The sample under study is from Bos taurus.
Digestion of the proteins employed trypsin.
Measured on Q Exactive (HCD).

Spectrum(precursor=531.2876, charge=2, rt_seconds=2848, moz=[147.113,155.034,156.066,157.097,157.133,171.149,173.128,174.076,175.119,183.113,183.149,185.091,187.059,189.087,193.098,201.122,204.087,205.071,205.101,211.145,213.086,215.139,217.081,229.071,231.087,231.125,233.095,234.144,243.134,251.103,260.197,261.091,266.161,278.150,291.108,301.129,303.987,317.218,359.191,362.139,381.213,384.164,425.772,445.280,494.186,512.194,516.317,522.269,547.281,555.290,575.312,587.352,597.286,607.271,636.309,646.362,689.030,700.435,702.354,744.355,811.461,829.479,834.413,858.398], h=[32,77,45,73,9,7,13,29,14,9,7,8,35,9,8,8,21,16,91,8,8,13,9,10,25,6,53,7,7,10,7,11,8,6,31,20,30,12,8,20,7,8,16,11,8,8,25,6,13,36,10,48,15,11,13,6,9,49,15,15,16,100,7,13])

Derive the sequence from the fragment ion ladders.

The precursor ion (m/z 531.2876, charge 2+) has a neutral mass of 1060.561 Da.

Start at 19.018 (water plus a proton) and follow the y series from the C-terminus:
y1 147.113: +128.095 = K
y2 260.197: +113.084 = L/I
y3 317.218: +57.021 = G
y4 445.280: +128.062 = Q
y5 516.317: +71.037 = A
y6 587.352: +71.035 = A
y7 700.435: +113.083 = L/I
y8 829.479: +129.044 = E
From the final y ion to the whole peptide (MH+): 232.09 = possibly M + T (order not shown)

b ions in order from the N-terminus, measured from a proton (1.007):
b2 233.095: +232.088 = possibly M + T (order not shown)
b3 362.139: +129.044 = E

So far the sequence reads <gap 232.088>ELAAQGLK, with masses in place of the unread parts. Read L as L or I.

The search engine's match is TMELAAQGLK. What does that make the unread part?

Gap 232.088 -> TM (232.088)
The peptide's calculated mass is 1060.559 Da.

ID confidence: 99%
Peak labels: y1 at 147.113, a2 at 205.101, b2 at 233.095, y2 at 260.197, y3 at 317.218, b3 at 362.139, y4 at 445.280, y5 at 516.317, y6 at 587.352, y7 at 700.435, y8-H2O at 811.461, y8 at 829.479
Another precursor seems to contribute: KHPDASVNFSEFSK/3 at m/z 531.59, with y2 at 234.144, b2 at 266.161, y3 at 381.213, y5 at 597.286, b6 at 636.309, y6 at 744.355, y7 at 858.398